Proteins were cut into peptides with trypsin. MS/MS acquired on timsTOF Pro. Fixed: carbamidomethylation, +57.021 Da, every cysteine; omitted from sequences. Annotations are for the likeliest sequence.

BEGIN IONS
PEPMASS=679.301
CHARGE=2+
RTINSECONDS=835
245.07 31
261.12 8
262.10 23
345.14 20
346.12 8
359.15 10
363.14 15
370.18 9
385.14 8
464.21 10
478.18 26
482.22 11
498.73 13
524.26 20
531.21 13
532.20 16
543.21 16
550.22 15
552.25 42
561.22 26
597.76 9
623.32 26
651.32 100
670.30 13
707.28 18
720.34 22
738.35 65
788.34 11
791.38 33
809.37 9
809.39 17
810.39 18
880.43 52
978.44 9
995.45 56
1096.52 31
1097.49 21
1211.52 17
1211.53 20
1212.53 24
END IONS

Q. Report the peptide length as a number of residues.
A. The peptide has 14 residues.

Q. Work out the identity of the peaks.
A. 245.07 y2-17, 262.10 y2, 345.14 y3-18, 346.12 y3-17, 359.15 internal-AADT, 478.18 y4, 524.26 a6, 531.21 y5-18, 552.25 b6, 597.76 b13-17^2, 623.32 a7, 651.32 b7, 670.30 precursor-18^2, 707.28 y7, 720.34 b8-18, 738.35 b8, 788.34 y8-18, 791.38 b9-18, 809.39 b9, 880.43 b10, 978.44 b11-17, 995.45 b11, 1096.52 b12, 1211.53 b13, 1212.53 y12-17

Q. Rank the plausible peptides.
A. GAHSQAVSAADTDQ
Estimated probability: 0.99

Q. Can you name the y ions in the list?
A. y2, y4 and y7.

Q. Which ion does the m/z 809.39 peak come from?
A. The m/z 809.39 peak is b9, meaning the first 9 residues (GAHSQAVSA), charge 1+.

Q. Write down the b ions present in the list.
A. b6, b7, b8, b9, b10, b11, b12 and b13.